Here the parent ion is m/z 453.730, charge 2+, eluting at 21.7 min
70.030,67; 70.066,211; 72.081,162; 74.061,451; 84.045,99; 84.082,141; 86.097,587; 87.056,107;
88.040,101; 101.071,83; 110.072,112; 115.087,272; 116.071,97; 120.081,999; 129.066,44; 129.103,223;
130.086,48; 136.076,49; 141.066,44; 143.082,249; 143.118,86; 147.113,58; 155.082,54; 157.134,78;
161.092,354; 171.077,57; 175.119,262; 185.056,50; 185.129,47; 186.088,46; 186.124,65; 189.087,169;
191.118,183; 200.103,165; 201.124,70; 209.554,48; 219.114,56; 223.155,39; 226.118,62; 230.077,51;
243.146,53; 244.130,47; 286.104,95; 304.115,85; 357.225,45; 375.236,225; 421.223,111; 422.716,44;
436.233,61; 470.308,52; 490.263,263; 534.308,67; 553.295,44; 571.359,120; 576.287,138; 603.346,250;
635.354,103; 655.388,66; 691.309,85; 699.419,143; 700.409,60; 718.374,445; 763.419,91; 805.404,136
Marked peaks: 72.08 = imm V, 74.06 = a(1), 86.10 = imm L/I, 88.04 = imm D, 161.09 = a(2), 171.08 = b(2)-18, 175.12 = y(1), 189.09 = b(2), 286.10 = b(3)-18, 304.12 = b(3), 357.23 = y(3)-18, 375.24 = y(3), 490.26 = y(4), 603.35 = y(5), 718.37 = y(6), 805.40 = y(7)
Possible identities: {"TSDIDTVR": "very strong, 99%"}
Modified residues: none
Molecular formula: C36H63N11O16
Theoretical neutral mass: 905.4454 Da
Backbone bonds with an ion: 6 of 7
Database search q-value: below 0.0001
Order not shown by the fragments: T6-V7
Likely interfering peptide: AAGATIVM[Oxidation]R/2 at m/z 453.25, with 143.08 = b(2), 200.10 = b(3), 421.22 = y(3), 534.31 = y(4), 635.35 = y(5), 763.42 = y(7)

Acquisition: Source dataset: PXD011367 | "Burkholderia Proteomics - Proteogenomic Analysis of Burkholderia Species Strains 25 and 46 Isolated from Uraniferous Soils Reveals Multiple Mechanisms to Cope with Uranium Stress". The sample was sourced from Burkholderia sp. H5.7(2011). Conditions of this sample: strain: SRS-46; genome: SAMN08567954; material: cells; treatment: untreated (no uranium); dose: 0 µM uranium; time: 1 day; medium: 4 M medium with 0.04% yeast extract. The peptides result from digestion with trypsin. Analysis was carried out on Q Exactive.